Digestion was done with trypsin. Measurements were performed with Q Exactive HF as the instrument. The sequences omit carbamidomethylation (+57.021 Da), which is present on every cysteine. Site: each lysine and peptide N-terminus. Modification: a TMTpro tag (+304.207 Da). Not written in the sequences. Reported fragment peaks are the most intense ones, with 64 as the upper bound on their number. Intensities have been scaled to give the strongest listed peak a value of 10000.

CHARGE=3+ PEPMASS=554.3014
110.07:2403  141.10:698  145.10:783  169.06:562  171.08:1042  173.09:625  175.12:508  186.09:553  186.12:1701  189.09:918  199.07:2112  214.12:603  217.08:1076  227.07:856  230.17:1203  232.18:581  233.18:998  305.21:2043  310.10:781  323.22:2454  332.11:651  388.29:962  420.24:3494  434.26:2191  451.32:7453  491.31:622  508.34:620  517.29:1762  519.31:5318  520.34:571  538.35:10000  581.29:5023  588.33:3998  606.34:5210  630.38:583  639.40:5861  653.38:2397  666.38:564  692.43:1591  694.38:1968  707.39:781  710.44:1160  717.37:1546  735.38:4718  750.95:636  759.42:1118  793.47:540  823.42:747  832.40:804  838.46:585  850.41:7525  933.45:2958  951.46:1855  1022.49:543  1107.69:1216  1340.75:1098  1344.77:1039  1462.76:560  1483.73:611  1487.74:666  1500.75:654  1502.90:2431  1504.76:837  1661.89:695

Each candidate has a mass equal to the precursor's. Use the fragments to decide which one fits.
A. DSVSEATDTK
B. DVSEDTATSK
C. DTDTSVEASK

B, sequence DVSEDTATSK. Tally of matched b and y ions: 3 for A, 11 for B and 3 for C.

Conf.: confident
Labelled peaks: 451.32: y1 | 538.35: y2 | 639.40: y3 | 710.44: y4 | 420.24: b1 | 519.31: b2 | 606.34: b3 | 735.38: b4 | 850.41: b5 | 951.46: b6 | 1022.49: b7 | 520.34: y2-H2O | 692.43: y4-H2O | 793.47: y5-H2O | 588.33: b3-H2O | 717.37: b4-H2O | 832.40: b5-H2O | 933.45: b6-H2O | 491.31: a2 | 707.39: a4 | 145.10: int TA-CO | 171.08: int TS-H2O | 173.09: int TA | 189.09: int TS | 199.07: int SE-H2O | 217.08: int SE | 332.11: int SED | 305.21: cleaved tag
Further peaks fit a co-eluting peptide: EM(ox)LEGQDSK, 3+, precursor 554.30. Ions: 581.29: b2 | 653.38: y3 | 694.38: b3 | 823.42: b4 | 838.46: y5